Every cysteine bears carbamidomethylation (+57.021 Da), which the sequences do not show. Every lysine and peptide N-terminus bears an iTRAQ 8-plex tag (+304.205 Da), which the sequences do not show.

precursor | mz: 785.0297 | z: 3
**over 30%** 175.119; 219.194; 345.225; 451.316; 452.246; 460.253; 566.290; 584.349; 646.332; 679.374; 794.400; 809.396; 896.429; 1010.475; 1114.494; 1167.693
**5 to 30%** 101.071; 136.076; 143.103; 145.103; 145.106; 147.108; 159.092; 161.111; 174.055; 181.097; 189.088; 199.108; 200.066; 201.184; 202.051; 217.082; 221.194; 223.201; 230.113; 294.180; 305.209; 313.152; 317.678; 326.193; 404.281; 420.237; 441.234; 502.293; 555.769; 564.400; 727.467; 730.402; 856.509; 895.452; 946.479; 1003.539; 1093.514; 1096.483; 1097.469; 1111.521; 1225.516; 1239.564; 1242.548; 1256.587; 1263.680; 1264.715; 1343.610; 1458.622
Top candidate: M(ox)NIDTDTQW(diox)SYWDGLR (probable)
Chemical formula: C95[13C]7H149N26[15N]O35S
Calculated mass: 2352.0635 Da
Error: +1.6 ppm
Bond coverage: 14 of 15
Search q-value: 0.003
Species: Phaeodactylum tricornutum
Order taken from the database: G14-L15
Annotation: 101.071 is immonium Q | 136.076 is immonium Y | 159.092 is immonium W | 175.119 is y1 | 189.088 is internal DT-CO | 217.082 is internal DT | 230.113 is internal TQ | 345.225 is y3 | 452.246 is b1 | 460.253 is y4 | 502.293 is b2-CH4SO | 566.290 is b2 | 646.332 is y5 | 679.374 is b3 | 730.402 is b4-CH4SO | 794.400 is b4 | 809.396 is y6 | 895.452 is b5 | 896.429 is y7 | 946.479 is b6-CH4SO | 1010.475 is b6 | 1093.514 is b7-H2O | 1096.483 is y8-H2O | 1097.469 is y8-NH3 | 1111.521 is b7 | 1114.494 is y8 | 1225.516 is y9-NH3 | 1239.564 is b8 | 1242.548 is y9 | 1343.610 is y10 | 1458.622 is y11

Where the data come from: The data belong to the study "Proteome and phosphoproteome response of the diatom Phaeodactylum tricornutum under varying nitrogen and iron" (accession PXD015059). Material from Phaeodactylum tricornutum was analysed. Digest: trypsin. Tandem mass spectra were obtained on LTQ Orbitrap Velos.